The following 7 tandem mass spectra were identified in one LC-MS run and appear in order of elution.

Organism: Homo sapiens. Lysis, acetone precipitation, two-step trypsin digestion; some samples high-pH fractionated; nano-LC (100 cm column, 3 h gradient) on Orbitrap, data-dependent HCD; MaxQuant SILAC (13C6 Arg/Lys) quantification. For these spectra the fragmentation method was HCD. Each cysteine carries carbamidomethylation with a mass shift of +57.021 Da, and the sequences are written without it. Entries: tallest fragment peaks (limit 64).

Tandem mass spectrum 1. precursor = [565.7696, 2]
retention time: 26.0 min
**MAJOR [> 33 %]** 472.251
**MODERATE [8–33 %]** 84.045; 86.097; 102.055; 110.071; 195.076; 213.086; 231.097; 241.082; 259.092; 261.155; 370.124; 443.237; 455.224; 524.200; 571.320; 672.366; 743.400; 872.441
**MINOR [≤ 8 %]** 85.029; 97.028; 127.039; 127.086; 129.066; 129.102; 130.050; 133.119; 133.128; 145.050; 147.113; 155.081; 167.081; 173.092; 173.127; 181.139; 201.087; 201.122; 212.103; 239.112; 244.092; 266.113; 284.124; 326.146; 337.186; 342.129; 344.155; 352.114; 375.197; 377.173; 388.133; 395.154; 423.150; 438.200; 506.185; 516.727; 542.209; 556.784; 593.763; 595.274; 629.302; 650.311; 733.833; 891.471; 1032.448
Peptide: EEEATVPNNK, confident, 99%
Modifications: none | Elemental formula: C46H75N13O20 | Mass error: -0.4 ppm
Fragment ions: 147.113 = y1 +K; 261.155 = y2 +N; 375.197 = y3 +N; 472.251 = y4 +P; 571.320 = y5 +V; 672.366 = y6 +T; 743.400 = y7 +A; 872.441 = y8 +E; 259.092 = b2 +EE; 388.133 = b3 +E; 129.102 = y1-H2O; 455.224 = y4-NH3; 241.082 = b2-H2O; 370.124 = b3-H2O; 542.209 = b5-H2O; 102.055 = a1; 231.097 = a2; 155.081 = AT-H2O internal; 173.092 = AT internal; 173.127 = TV-CO internal; 201.087 = EA internal; 201.122 = TV internal; 212.103 = PN internal; 326.146 = PNN internal; 84.045 = Imm-E-H2O

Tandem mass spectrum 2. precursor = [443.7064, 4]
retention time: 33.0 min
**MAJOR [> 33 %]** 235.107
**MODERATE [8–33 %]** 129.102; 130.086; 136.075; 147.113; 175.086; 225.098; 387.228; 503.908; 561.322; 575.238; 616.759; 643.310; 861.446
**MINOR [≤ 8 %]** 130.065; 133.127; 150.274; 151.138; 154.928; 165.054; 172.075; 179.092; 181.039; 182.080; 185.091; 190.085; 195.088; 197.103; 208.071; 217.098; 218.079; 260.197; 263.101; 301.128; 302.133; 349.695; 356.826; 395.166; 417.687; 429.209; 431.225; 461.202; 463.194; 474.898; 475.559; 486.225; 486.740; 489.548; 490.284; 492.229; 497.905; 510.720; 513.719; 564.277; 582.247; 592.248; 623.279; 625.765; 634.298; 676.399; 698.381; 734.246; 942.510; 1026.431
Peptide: N[Deamidated]FSHGTHEYHAETIK, confident, 99%
Modifications: deamidation on N1 | Elemental formula: C78H110N22O26 | Mass error: +0.2 ppm
Fragment ions: 147.113 = y1 +K; 260.197 = y2 +I; 490.284 = y4 +ET; 561.322 = y5 +A; 698.381 = y6 +H; 349.695 = y6 2+; 861.446 = y7 +Y; 431.225 = y7 2+; 564.277 = y9 2+ +HE; 643.310 = y11 2+ +GT; 429.209 = y11 3+; 474.898 = y12 3+ +H; 503.908 = y13 3+ +S; 263.101 = b2 +N[Deamidated]F; 129.102 = y1-H2O; 130.086 = y1-NH3; 486.740 = y8-H2O 2+; 235.107 = a2; 195.088 = HG internal; 197.103 = SH-CO internal; 225.098 = SH internal; 301.128 = YH internal; 302.133 = AET internal; 136.075 = Imm-Y

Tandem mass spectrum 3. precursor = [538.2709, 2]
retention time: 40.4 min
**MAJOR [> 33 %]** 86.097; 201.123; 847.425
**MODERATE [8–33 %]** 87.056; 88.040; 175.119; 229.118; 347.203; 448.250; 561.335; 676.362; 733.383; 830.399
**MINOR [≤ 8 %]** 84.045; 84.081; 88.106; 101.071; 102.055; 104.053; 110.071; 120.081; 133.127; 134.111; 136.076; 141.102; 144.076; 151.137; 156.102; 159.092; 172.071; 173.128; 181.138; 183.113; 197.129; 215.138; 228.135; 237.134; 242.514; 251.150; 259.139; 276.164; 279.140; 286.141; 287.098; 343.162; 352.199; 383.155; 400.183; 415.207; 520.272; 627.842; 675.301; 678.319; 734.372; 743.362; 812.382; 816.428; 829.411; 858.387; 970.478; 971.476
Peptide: DLNGDLTATR, confident, 99%
Modifications: none | Elemental formula: C43H74N14O18 | Mass error: -3.1 ppm
Fragment ions: 175.119 = y1 +R; 276.164 = y2 +T; 347.203 = y3 +A; 448.250 = y4 +T; 561.335 = y5 +L; 676.362 = y6 +D; 733.383 = y7 +G; 847.425 = y8 +N; 229.118 = b2 +DL; 343.162 = b3 +N; 400.183 = b4 +G; 259.139 = y2-NH3; 829.411 = y8-H2O; 830.399 = y8-NH3; 415.207 = y8-H2O 2+; 383.155 = b4-NH3; 88.040 = a1; 201.123 = a2; 144.076 = NG-CO internal; 172.071 = NG internal; 197.129 = LT-H2O internal; 215.138 = LT internal; 228.135 = LN internal; 286.141 = GDL internal; 287.098 = NGD internal; 86.097 = Imm-L/I; 87.056 = Imm-N

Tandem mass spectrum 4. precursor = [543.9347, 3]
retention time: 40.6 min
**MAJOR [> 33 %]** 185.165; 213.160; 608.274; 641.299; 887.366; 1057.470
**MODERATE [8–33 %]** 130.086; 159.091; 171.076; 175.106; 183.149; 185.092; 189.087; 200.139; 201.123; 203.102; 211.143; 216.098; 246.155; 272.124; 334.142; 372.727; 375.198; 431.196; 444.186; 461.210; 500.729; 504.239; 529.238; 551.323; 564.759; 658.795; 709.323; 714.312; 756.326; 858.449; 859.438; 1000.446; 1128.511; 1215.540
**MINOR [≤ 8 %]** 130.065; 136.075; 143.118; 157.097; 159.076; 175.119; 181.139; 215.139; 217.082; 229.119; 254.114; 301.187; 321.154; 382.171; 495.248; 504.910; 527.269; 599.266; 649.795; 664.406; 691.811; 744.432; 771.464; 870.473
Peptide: VLTTSAGIMDHEEAR, confident, 99%
Modifications: none | Elemental formula: C67H112N20O25S | Mass error: -0.3 ppm
Fragment ions: 175.119 = y1 +R; 246.155 = y2 +A; 375.198 = y3 +E; 504.239 = y4 +E; 641.299 = y5 +H; 321.154 = y5 2+; 756.326 = y6 +D; 887.366 = y7 +M; 444.186 = y7 2+; 1000.446 = y8 +I; 500.729 = y8 2+; 1057.470 = y9 +G; 529.238 = y9 2+; 1128.511 = y10 +A; 564.759 = y10 2+; 1215.540 = y11 +S; 608.274 = y11 2+; 658.795 = y12 2+ +T; 709.323 = y13 2+ +T; 213.160 = b2 +VL; 599.266 = y11-H2O 2+; 649.795 = y12-H2O 2+; 185.165 = a2; 159.076 = SA internal; 171.076 = TS-H2O internal; 175.106 = TT-CO internal; 185.092 = TT-H2O internal; 189.087 = TS internal; 203.102 = TT internal; 215.139 = LT internal; 216.098 = SAG internal

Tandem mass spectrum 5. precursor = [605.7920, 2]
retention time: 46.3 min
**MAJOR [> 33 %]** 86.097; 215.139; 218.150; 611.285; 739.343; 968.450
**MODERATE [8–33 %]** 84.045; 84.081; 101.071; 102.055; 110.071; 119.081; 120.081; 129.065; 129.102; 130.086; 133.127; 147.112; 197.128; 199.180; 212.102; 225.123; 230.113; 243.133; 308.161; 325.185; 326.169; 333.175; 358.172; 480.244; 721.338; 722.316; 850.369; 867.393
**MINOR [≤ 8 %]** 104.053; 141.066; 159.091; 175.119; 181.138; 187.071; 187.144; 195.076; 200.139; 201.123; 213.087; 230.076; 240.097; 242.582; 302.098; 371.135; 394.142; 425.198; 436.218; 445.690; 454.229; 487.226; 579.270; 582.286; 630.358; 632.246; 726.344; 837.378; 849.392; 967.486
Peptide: ELTQQMFDAK, confident, 99%
Modifications: none | Elemental formula: C52H83N13O18S | Mass error: -0.4 ppm
Fragment ions: 147.112 = y1 +K; 218.150 = y2 +A; 333.175 = y3 +D; 480.244 = y4 +F; 611.285 = y5 +M; 739.343 = y6 +Q; 867.393 = y7 +Q; 968.450 = y8 +T; 243.133 = b2 +EL; 129.102 = y1-H2O; 130.086 = y1-NH3; 200.139 = y2-H2O; 201.123 = y2-NH3; 721.338 = y6-H2O; 722.316 = y6-NH3; 849.392 = y7-H2O; 850.369 = y7-NH3; 425.198 = y7-H2O 2+; 225.123 = b2-H2O; 326.169 = b3-H2O; 454.229 = b4-H2O; 582.286 = b5-H2O; 102.055 = a1; 215.139 = a2; 187.071 = DA internal; 212.102 = TQ-H2O internal; 230.113 = TQ internal; 358.172 = TQQ internal; 394.142 = MFD internal; 84.045 = Imm-E-H2O; 84.081 = Imm-K-NH3; 86.097 = Imm-L/I; 101.071 = Imm-Q; 104.053 = Imm-M; 120.081 = Imm-F

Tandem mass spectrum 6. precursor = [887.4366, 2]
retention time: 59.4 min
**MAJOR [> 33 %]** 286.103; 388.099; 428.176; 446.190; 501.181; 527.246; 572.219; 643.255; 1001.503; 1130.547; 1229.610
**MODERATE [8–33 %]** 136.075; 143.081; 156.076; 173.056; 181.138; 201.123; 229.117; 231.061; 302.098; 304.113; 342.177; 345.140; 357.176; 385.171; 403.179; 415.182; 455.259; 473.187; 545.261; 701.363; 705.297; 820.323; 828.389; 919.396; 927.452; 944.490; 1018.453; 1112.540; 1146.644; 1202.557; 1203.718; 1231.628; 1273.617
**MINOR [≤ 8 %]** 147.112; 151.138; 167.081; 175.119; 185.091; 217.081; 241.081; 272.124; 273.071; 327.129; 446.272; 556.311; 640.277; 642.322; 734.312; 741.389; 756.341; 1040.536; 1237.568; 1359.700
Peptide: [Carbamyl]-VSDTVVEPYNATLSVH, confident, 99%
Modifications: carbamylation on the N-terminus | Elemental formula: C77H120N20O28 | Mass error: +0.3 ppm
Fragment ions: 156.076 = y1 +H; 342.177 = y3 +SV; 455.259 = y4 +L; 556.311 = y5 +T; 741.389 = y7 +NA; 1001.503 = y9 +PY; 1130.547 = y10 +E; 1229.610 = y11 +V; 143.081 = b1 +[Carbamyl]-V; 345.140 = b3 +SD; 446.190 = b4 +T; 545.261 = b5 +V; 1112.540 = y10-H2O; 327.129 = b3-H2O; 428.176 = b4-H2O; 527.246 = b5-H2O; 201.123 = TV internal; 217.081 = DT internal; 229.117 = VE internal; 286.103 = SDT-H2O internal; 304.113 = SDT internal; 403.179 = SDTV internal; 136.075 = Imm-Y

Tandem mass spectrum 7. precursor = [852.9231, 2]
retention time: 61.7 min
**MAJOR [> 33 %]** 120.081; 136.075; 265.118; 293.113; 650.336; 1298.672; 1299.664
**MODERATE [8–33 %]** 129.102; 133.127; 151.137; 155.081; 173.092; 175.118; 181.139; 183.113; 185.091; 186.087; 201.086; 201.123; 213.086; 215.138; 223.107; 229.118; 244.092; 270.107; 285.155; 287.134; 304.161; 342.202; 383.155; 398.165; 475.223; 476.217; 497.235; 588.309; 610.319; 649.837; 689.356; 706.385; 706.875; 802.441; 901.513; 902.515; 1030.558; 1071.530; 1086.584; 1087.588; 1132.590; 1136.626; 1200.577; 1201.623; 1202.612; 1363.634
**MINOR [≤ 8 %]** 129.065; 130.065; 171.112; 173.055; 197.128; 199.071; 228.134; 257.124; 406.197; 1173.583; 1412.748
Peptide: YELPDGQ[Deamidated]VITIGNER, confident, 99%
Modifications: deamidation on Q7 | Elemental formula: C74H117N19O27 | Mass error: -2.9 ppm
Fragment ions: 175.118 = y1 +R; 304.161 = y2 +E; 475.223 = y4 +GN; 588.309 = y5 +I; 689.356 = y6 +T; 802.441 = y7 +I; 901.513 = y8 +V; 1030.558 = y9 +Q[Deamidated]; 1087.588 = y10 +G; 1202.612 = y11 +D; 1299.664 = y12 +P; 650.336 = y12 2+; 1412.748 = y13 +L; 706.875 = y13 2+; 293.113 = b2 +YE; 406.197 = b3 +L; 287.134 = y2-NH3; 265.118 = a2; 171.112 = IG internal; 173.055 = DG internal; 185.091 = PD-CO internal; 197.128 = IT-H2O internal; 201.123 = Q[Deamidated]V-CO internal; 213.086 = PD internal; 215.138 = IT internal; 229.118 = Q[Deamidated]V internal; 244.092 = NE internal; 270.107 = PDG internal; 285.155 = IGN internal; 342.202 = Q[Deamidated]VI internal; 136.075 = Imm-Y; 902.515 = y8 isotope